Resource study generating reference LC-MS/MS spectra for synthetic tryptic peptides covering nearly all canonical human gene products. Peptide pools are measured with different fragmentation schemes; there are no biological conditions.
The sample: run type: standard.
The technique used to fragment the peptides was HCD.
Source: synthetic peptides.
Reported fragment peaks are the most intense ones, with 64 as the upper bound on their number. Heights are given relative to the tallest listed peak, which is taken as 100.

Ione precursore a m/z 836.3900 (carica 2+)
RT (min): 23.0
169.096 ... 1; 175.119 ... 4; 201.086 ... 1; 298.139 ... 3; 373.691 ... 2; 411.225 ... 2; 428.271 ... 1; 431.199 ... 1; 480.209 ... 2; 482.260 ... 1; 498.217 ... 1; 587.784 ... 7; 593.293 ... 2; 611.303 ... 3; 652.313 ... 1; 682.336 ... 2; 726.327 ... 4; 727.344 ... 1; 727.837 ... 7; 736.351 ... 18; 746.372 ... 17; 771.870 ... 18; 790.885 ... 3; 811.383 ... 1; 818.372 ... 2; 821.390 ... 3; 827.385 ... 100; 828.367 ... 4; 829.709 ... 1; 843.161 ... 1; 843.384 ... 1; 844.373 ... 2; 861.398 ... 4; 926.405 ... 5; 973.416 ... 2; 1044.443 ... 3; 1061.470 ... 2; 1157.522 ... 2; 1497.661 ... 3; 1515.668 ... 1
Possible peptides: {"EAPAELAEDC[+57.0215]ASPRR": 0.99}
Calculated monoisotopic mass: 1670.7682 Da | Precursor error: -1.7 ppm | Matched intensity: 90% | Cleavages seen: 10 of 14 | Residues whose order the peaks leave open: A4-E5, C10-S12, P13-R14
Fragment annotation: precursor-H2O 2+ at 827.385 | y14 2+ at 771.870 | y13 2+ at 736.351 | y6 at 746.372 | y10 2+ at 587.784 | y13-NH3 2+ at 727.837 | b9 at 926.405 | y1 at 175.119 | y7 at 861.398 | b6 at 611.303 | y9-NH3 at 1044.443 | b3 at 298.139 | b14 at 1497.661 | internal-PAEL at 411.225 | b7 at 682.336 | b5-H2O at 480.209 | y10-NH3 at 1157.522 | y9 at 1061.470 | y7-NH3 at 844.373 | b6-H2O at 593.293 | y8-NH3 at 973.416 | b8 at 811.383 | b5 at 498.217 | y7-H2O at 843.384 | y3 at 428.271 | internal-AP at 169.096 | b2 at 201.086 | y7 2+ at 431.199 | internal-PAELA at 482.260 | y13-H2O 2+ at 727.344